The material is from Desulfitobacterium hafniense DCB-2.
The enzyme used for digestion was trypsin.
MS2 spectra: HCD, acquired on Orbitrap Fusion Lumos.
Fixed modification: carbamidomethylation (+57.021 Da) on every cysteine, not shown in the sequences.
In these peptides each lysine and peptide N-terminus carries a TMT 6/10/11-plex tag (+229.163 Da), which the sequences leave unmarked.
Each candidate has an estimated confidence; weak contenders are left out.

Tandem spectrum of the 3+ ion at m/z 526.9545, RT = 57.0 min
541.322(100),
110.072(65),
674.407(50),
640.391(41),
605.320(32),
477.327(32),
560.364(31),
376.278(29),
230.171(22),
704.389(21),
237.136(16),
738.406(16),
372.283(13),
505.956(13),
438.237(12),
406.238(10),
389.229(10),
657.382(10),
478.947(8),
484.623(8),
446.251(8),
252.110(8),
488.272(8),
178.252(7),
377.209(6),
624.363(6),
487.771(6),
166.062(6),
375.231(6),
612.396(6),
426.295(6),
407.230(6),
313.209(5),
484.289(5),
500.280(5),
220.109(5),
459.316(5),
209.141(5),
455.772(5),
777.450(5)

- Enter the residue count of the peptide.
  9 residues long.

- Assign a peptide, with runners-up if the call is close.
  M[Oxidation]IDVHNM[Oxidation]TK (0.99)

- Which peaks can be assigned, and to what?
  {"376.278": "y1", "477.327": "y2", "624.363": "y3", "738.406": "y4", "438.237": "y5^2+", "487.771": "y6^2+", "377.209": "b1", "605.320": "b3", "704.389": "b4", "459.316": "y2-H2O", "560.364": "y3-CH4SO", "674.407": "y4-CH4SO", "406.238": "y5-CH4SO^2+", "455.772": "y6-CH4SO^2+", "426.295": "b2-CH4SO", "541.322": "b3-CH4SO", "640.391": "b4-CH4SO", "777.450": "b5-CH4SO", "110.072": "H immonium", "230.171": "cleaved tag", "488.272": "y6^2+ isotope"}

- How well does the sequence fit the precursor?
  Theoretical m/z = 526.9510, thus error = +6.7 ppm.

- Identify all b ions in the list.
  b1, b3 and b4.

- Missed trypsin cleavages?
  The peptide contains none.